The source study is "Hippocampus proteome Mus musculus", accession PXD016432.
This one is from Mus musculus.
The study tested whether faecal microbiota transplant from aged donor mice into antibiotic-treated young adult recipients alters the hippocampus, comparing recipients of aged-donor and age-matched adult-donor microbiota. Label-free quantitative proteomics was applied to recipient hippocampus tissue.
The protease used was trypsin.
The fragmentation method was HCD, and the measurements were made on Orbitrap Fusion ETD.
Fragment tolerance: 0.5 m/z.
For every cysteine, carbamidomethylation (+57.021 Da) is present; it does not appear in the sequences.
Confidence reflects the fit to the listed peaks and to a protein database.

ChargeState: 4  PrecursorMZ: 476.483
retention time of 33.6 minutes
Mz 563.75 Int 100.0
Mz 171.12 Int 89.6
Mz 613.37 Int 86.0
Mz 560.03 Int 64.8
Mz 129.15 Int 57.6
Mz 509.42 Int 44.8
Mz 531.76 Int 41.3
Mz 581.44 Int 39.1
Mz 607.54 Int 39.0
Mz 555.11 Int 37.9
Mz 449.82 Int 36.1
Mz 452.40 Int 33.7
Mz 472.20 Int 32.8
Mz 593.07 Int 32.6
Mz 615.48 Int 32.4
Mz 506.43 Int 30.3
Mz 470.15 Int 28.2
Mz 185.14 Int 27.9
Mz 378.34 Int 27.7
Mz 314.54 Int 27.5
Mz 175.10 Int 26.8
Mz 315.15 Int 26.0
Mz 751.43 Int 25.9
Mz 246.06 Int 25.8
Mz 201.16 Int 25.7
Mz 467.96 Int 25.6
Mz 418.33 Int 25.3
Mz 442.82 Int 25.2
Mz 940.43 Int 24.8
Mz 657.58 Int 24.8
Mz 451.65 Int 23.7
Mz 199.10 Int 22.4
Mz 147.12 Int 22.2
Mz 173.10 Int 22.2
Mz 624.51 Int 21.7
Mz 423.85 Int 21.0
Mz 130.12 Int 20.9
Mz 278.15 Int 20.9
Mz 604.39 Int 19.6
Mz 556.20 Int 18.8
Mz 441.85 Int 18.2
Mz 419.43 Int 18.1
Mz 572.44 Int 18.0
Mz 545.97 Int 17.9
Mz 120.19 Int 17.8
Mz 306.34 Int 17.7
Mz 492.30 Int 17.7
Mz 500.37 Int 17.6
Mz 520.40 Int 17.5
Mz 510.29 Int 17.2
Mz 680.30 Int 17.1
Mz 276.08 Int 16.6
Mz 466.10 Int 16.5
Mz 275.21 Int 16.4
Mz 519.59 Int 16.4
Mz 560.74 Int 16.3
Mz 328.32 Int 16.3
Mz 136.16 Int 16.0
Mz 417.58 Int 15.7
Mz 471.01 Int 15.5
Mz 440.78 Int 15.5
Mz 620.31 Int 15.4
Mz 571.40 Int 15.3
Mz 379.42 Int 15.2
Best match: no peptide assigned